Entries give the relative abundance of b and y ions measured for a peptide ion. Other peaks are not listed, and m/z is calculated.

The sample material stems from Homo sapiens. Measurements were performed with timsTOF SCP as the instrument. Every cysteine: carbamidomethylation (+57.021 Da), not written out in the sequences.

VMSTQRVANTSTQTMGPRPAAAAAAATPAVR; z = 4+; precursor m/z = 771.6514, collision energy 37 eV
peak_mz:802.4240; I:100; assignment:b(7)
peak_mz:904.4834; I:86; assignment:y(19)(2+)
peak_mz:756.4363; I:80; assignment:y(8)
peak_mz:231.1162; I:79; assignment:b(2)
peak_mz:494.2556; I:71; assignment:b(9)(2+)
peak_mz:345.2245; I:64; assignment:y(3)
peak_mz:840.4542; I:64; assignment:y(18)(2+)
peak_mz:614.3621; I:62; assignment:y(6)
peak_mz:685.3992; I:60; assignment:y(7)
peak_mz:695.8993; I:59; assignment:y(15)(2+)
peak_mz:442.2773; I:58; assignment:y(4)
peak_mz:789.9303; I:58; assignment:y(17)(2+)
peak_mz:543.3250; I:55; assignment:y(5)
peak_mz:1129.0624; I:55; assignment:b(22)(2+)
peak_mz:703.3556; I:49; assignment:b(6)
peak_mz:753.3725; I:41; assignment:b(14)(2+)
peak_mz:724.4100; I:35; assignment:y(16)(2+)
peak_mz:1175.5837; I:28; assignment:b(11)
peak_mz:827.4734; I:23; assignment:y(9)

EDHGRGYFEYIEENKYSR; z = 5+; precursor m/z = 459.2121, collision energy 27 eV
peak_mz:463.2223; I:100; assignment:y(7)(2+)
peak_mz:553.3093; I:76; assignment:y(4)
peak_mz:408.1752; I:60; assignment:b(7)(2+)
peak_mz:425.2143; I:59; assignment:y(3)
peak_mz:815.3431; I:53; assignment:b(7)
peak_mz:481.7094; I:47; assignment:b(8)(2+)
peak_mz:262.1510; I:43; assignment:y(2)
peak_mz:546.2307; I:32; assignment:b(9)(2+)
peak_mz:796.3948; I:31; assignment:y(6)
peak_mz:382.1357; I:25; assignment:b(3)
peak_mz:652.2798; I:24; assignment:b(6)
peak_mz:925.4374; I:18; assignment:y(7)
peak_mz:667.3522; I:17; assignment:y(5)
peak_mz:1091.4541; I:14; assignment:b(9)

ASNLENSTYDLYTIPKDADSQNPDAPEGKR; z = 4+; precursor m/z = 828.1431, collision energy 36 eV
peak_mz:492.2489; I:100; assignment:y(9)(2+)
peak_mz:360.2354; I:90; assignment:y(3)
peak_mz:919.4556; I:87; assignment:y(17)(2+)
peak_mz:273.1194; I:86; assignment:b(3)
peak_mz:435.2274; I:86; assignment:y(8)(2+)
peak_mz:969.9794; I:84; assignment:y(18)(2+)
peak_mz:515.2460; I:75; assignment:b(5)
peak_mz:772.3948; I:75; assignment:y(7)
peak_mz:716.3210; I:69; assignment:b(7)
peak_mz:329.1876; I:67; assignment:y(6)(2+)
peak_mz:657.3679; I:63; assignment:y(6)
peak_mz:1051.5111; I:60; assignment:y(19)(2+)
peak_mz:983.4905; I:59; assignment:y(9)
peak_mz:386.2034; I:58; assignment:b(4)
peak_mz:629.2889; I:53; assignment:b(6)
peak_mz:869.4476; I:52; assignment:y(8)
peak_mz:862.9136; I:51; assignment:y(16)(2+)
peak_mz:586.3307; I:37; assignment:y(5)
peak_mz:1165.5665; I:37; assignment:y(21)(2+)
peak_mz:1221.0588; I:30; assignment:b(22)(2+)
peak_mz:1111.5491; I:11; assignment:y(10)
peak_mz:1198.5811; I:11; assignment:y(11)

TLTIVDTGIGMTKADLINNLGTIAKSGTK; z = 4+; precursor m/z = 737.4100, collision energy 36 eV
peak_mz:805.4778; I:100; assignment:y(8)
peak_mz:488.2953; I:91; assignment:y(10)(2+)
peak_mz:392.2140; I:90; assignment:y(4)
peak_mz:403.2425; I:87; assignment:y(8)(2+)
peak_mz:801.4352; I:87; assignment:b(8)
peak_mz:602.3383; I:86; assignment:y(12)(2+)
peak_mz:545.3168; I:85; assignment:y(11)(2+)
peak_mz:431.7533; I:79; assignment:y(9)(2+)
peak_mz:316.1867; I:76; assignment:b(3)
peak_mz:520.3090; I:74; assignment:y(5)
peak_mz:988.5459; I:69; assignment:y(19)(2+)
peak_mz:872.5018; I:66; assignment:y(17)(2+)
peak_mz:862.4993; I:59; assignment:y(9)
peak_mz:305.1819; I:56; assignment:y(3)
peak_mz:658.8802; I:56; assignment:y(13)(2+)
peak_mz:215.1390; I:55; assignment:b(2)
peak_mz:429.2708; I:52; assignment:b(4)
peak_mz:591.3461; I:52; assignment:y(6)
peak_mz:704.4301; I:49; assignment:y(7)
peak_mz:815.9396; I:46; assignment:b(16)(2+)
peak_mz:975.5833; I:46; assignment:y(10)
peak_mz:1017.0566; I:21; assignment:y(20)(2+)
peak_mz:929.5032; I:13; assignment:b(18)(2+)
peak_mz:643.3661; I:12; assignment:b(6)
peak_mz:528.3392; I:11; assignment:b(5)
peak_mz:1089.6262; I:10; assignment:y(11)

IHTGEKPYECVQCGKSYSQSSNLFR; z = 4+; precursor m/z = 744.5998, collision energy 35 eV
peak_mz:657.8110; I:100; assignment:b(11)(2+)
peak_mz:382.2085; I:71; assignment:b(7)(2+)
peak_mz:831.3887; I:53; assignment:y(14)(2+)
peak_mz:549.3143; I:51; assignment:y(4)
peak_mz:251.1503; I:50; assignment:b(2)
peak_mz:528.2615; I:48; assignment:b(9)(2+)
peak_mz:851.4370; I:44; assignment:y(7)
peak_mz:469.7382; I:43; assignment:y(8)(2+)
peak_mz:880.9229; I:40; assignment:y(15)(2+)
peak_mz:666.3569; I:36; assignment:b(6)
peak_mz:538.2620; I:35; assignment:b(5)
peak_mz:352.1979; I:33; assignment:b(3)
peak_mz:721.8403; I:32; assignment:b(12)(2+)
peak_mz:723.3784; I:32; assignment:y(6)
peak_mz:409.2194; I:31; assignment:b(4)
peak_mz:938.4690; I:31; assignment:y(8)
peak_mz:636.3464; I:29; assignment:y(5)
peak_mz:658.8333; I:28; assignment:y(11)(2+)
peak_mz:322.1874; I:24; assignment:y(2)
peak_mz:608.2768; I:21; assignment:b(10)(2+)
peak_mz:435.2714; I:20; assignment:y(3)
peak_mz:763.4097; I:19; assignment:b(7)

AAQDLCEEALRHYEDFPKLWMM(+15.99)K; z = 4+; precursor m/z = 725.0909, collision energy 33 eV
peak_mz:606.3012; I:100; assignment:y(9)(2+)
peak_mz:779.3594; I:78; assignment:b(13)(2+)
peak_mz:548.7877; I:70; assignment:y(8)(2+)
peak_mz:629.2982; I:65; assignment:b(11)(2+)
peak_mz:294.1482; I:53; assignment:y(2)
peak_mz:306.1376; I:53; assignment:y(4)(2+)
peak_mz:974.9283; I:51; assignment:b(16)(2+)
peak_mz:386.1670; I:44; assignment:b(4)
peak_mz:425.1887; I:44; assignment:y(3)
peak_mz:611.2680; I:42; assignment:y(4)
peak_mz:852.4470; I:38; assignment:y(6)
peak_mz:898.9342; I:37; assignment:y(13)(2+)
peak_mz:901.3941; I:34; assignment:b(15)(2+)
peak_mz:949.4998; I:31; assignment:y(7)
peak_mz:475.2535; I:23; assignment:y(7)(2+)
peak_mz:955.4762; I:23; assignment:y(14)(2+)
peak_mz:724.3521; I:22; assignment:y(5)

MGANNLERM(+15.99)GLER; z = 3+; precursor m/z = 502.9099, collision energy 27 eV
peak_mz:567.2902; I:100; assignment:y(9)(2+)
peak_mz:389.2054; I:83; assignment:y(6)(2+)
peak_mz:453.7267; I:77; assignment:y(7)(2+)
peak_mz:688.3410; I:68; assignment:y(12)(2+)
peak_mz:659.8303; I:58; assignment:y(11)(2+)
peak_mz:621.3025; I:47; assignment:y(5)
peak_mz:601.2762; I:42; assignment:b(6)
peak_mz:510.2688; I:40; assignment:y(8)(2+)
peak_mz:260.1064; I:37; assignment:b(3)
peak_mz:624.3117; I:35; assignment:y(10)(2+)
peak_mz:417.2456; I:28; assignment:y(3)
peak_mz:374.1493; I:20; assignment:b(4)
peak_mz:474.2671; I:8; assignment:y(4)

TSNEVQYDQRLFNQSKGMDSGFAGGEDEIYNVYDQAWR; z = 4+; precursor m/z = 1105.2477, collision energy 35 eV
peak_mz:531.2409; I:100; assignment:b(5)
peak_mz:943.4212; I:91; assignment:y(16)(2+)
peak_mz:361.1983; I:81; assignment:y(2)
peak_mz:664.3251; I:75; assignment:y(10)(2+)
peak_mz:838.3842; I:69; assignment:y(6)
peak_mz:432.1725; I:66; assignment:b(4)
peak_mz:526.2514; I:61; assignment:y(8)(2+)
peak_mz:786.3599; I:59; assignment:y(12)(2+)
peak_mz:862.4053; I:56; assignment:b(14)(2+)
peak_mz:432.2354; I:50; assignment:y(3)
peak_mz:1214.5590; I:42; assignment:y(9)
peak_mz:560.2939; I:34; assignment:y(4)
peak_mz:607.7831; I:26; assignment:y(9)(2+)
peak_mz:937.4526; I:26; assignment:y(7)
peak_mz:1065.4484; I:22; assignment:b(9)
peak_mz:822.3629; I:19; assignment:b(7)
peak_mz:675.3209; I:17; assignment:y(5)
peak_mz:1051.4956; I:8; assignment:y(8)

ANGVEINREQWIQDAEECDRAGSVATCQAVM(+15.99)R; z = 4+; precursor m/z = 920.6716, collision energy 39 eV
peak_mz:705.8599; I:100; assignment:b(12)(2+)
peak_mz:584.3038; I:91; assignment:b(6)
peak_mz:342.1772; I:83; assignment:b(4)
peak_mz:1111.5491; I:81; assignment:b(10)
peak_mz:556.2782; I:77; assignment:b(10)(2+)
peak_mz:526.2548; I:74; assignment:y(9)(2+)
peak_mz:1071.4541; I:62; assignment:y(19)(2+)
peak_mz:711.8506; I:58; assignment:y(13)(2+)
peak_mz:913.9008; I:57; assignment:y(16)(2+)
peak_mz:1135.4834; I:54; assignment:y(20)(2+)
peak_mz:983.4905; I:52; assignment:b(9)
peak_mz:492.2599; I:48; assignment:y(4)
peak_mz:1297.6284; I:47; assignment:b(11)
peak_mz:620.3185; I:45; assignment:y(5)
peak_mz:854.4479; I:45; assignment:b(8)
peak_mz:1071.9791; I:45; assignment:b(18)(2+)
peak_mz:881.3968; I:44; assignment:y(7)
peak_mz:978.4221; I:44; assignment:y(17)(2+)
peak_mz:1013.9406; I:41; assignment:y(18)(2+)
peak_mz:927.4424; I:38; assignment:b(16)(2+)
peak_mz:421.2228; I:37; assignment:y(3)
peak_mz:952.4339; I:35; assignment:y(8)
peak_mz:698.3468; I:34; assignment:b(7)
peak_mz:492.2489; I:29; assignment:b(9)(2+)
peak_mz:649.3178; I:11; assignment:b(11)(2+)
peak_mz:780.3491; I:9; assignment:y(6)

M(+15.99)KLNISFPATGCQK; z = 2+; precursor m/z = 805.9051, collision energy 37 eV
peak_mz:761.3610; I:100; assignment:y(7)
peak_mz:616.3487; I:85; assignment:b(5)
peak_mz:389.2217; I:67; assignment:b(3)
peak_mz:850.4492; I:57; assignment:b(7)
peak_mz:275.1714; I:52; assignment:y(2)
peak_mz:1119.5867; I:52; assignment:b(10)
peak_mz:503.2646; I:51; assignment:b(4)
peak_mz:435.2020; I:43; assignment:y(3)
peak_mz:276.1376; I:41; assignment:b(2)
peak_mz:593.2712; I:36; assignment:y(5)
peak_mz:1222.5885; I:28; assignment:y(11)
peak_mz:1336.6388; I:26; assignment:b(12)
peak_mz:1335.6726; I:24; assignment:y(12)
peak_mz:664.3083; I:23; assignment:y(6)
peak_mz:1108.5455; I:21; assignment:y(10)
peak_mz:908.4294; I:21; assignment:y(8)
peak_mz:995.4615; I:21; assignment:y(9)

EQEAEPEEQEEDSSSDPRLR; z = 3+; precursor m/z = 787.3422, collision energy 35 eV
peak_mz:887.3979; I:100; assignment:y(15)(2+)
peak_mz:645.7997; I:73; assignment:y(11)(2+)
peak_mz:541.3569; I:63; assignment:y(4)
peak_mz:271.1821; I:57; assignment:y(4)(2+)
peak_mz:458.1881; I:52; assignment:b(4)
peak_mz:516.7571; I:51; assignment:y(9)(2+)
peak_mz:830.4479; I:44; assignment:y(7)
peak_mz:709.8290; I:40; assignment:y(12)(2+)
peak_mz:774.3502; I:40; assignment:y(13)(2+)
peak_mz:951.9193; I:39; assignment:y(16)(2+)
peak_mz:987.4378; I:34; assignment:y(17)(2+)
peak_mz:444.3041; I:32; assignment:y(3)
peak_mz:258.1085; I:30; assignment:b(2)
peak_mz:1051.9591; I:29; assignment:y(18)(2+)
peak_mz:838.8715; I:27; assignment:y(14)(2+)
peak_mz:1070.4272; I:25; assignment:b(9)
peak_mz:587.2308; I:25; assignment:b(5)
peak_mz:684.2835; I:23; assignment:b(6)
peak_mz:387.1510; I:22; assignment:b(3)
peak_mz:813.3261; I:20; assignment:b(7)
peak_mz:917.4799; I:14; assignment:y(8)
peak_mz:459.2436; I:5; assignment:y(8)(2+)

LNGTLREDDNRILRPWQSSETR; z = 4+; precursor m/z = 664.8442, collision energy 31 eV
peak_mz:579.2733; I:100; assignment:y(5)
peak_mz:573.7861; I:89; assignment:y(9)(2+)
peak_mz:495.7356; I:70; assignment:y(8)(2+)
peak_mz:492.2412; I:66; assignment:y(4)
peak_mz:276.1666; I:60; assignment:y(2)
peak_mz:707.3318; I:55; assignment:y(6)
peak_mz:630.3282; I:46; assignment:y(10)(2+)
peak_mz:899.4581; I:44; assignment:b(8)
peak_mz:893.4112; I:33; assignment:y(7)
peak_mz:686.8702; I:27; assignment:y(11)(2+)
peak_mz:1014.4850; I:18; assignment:b(9)

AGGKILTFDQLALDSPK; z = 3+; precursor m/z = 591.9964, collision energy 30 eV
peak_mz:331.1976; I:100; assignment:y(3)
peak_mz:630.3457; I:99; assignment:y(6)
peak_mz:427.2664; I:88; assignment:b(5)
peak_mz:516.2797; I:73; assignment:b(10)(2+)
peak_mz:452.2504; I:62; assignment:b(9)(2+)
peak_mz:244.1656; I:55; assignment:y(2)
peak_mz:641.3981; I:53; assignment:b(7)
peak_mz:572.8217; I:52; assignment:b(11)(2+)
peak_mz:540.3504; I:51; assignment:b(6)
peak_mz:446.2245; I:50; assignment:y(4)
peak_mz:559.3086; I:48; assignment:y(5)
peak_mz:788.4665; I:46; assignment:b(8)
peak_mz:743.4298; I:39; assignment:y(7)
peak_mz:730.9034; I:30; assignment:y(13)(2+)
peak_mz:871.4883; I:29; assignment:y(8)
peak_mz:372.2185; I:28; assignment:y(7)(2+)
peak_mz:314.1823; I:21; assignment:b(4)
peak_mz:986.5153; I:21; assignment:y(9)
peak_mz:1031.5520; I:21; assignment:b(10)
peak_mz:903.4935; I:7; assignment:b(9)

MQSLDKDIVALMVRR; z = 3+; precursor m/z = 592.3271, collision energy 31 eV
peak_mz:658.3794; I:100; assignment:y(11)(2+)
peak_mz:479.3050; I:69; assignment:y(8)(2+)
peak_mz:575.2494; I:65; assignment:b(5)
peak_mz:600.8659; I:60; assignment:y(10)(2+)
peak_mz:758.4374; I:56; assignment:y(13)(2+)
peak_mz:822.4667; I:56; assignment:y(14)(2+)
peak_mz:260.1064; I:54; assignment:b(2)
peak_mz:607.8261; I:54; assignment:b(11)(2+)
peak_mz:714.9214; I:52; assignment:y(12)(2+)
peak_mz:430.2885; I:44; assignment:y(3)
peak_mz:347.1384; I:42; assignment:b(3)
peak_mz:674.4130; I:40; assignment:y(5)
peak_mz:460.2224; I:38; assignment:b(4)
peak_mz:536.8184; I:31; assignment:y(9)(2+)
peak_mz:800.9311; I:24; assignment:b(14)(2+)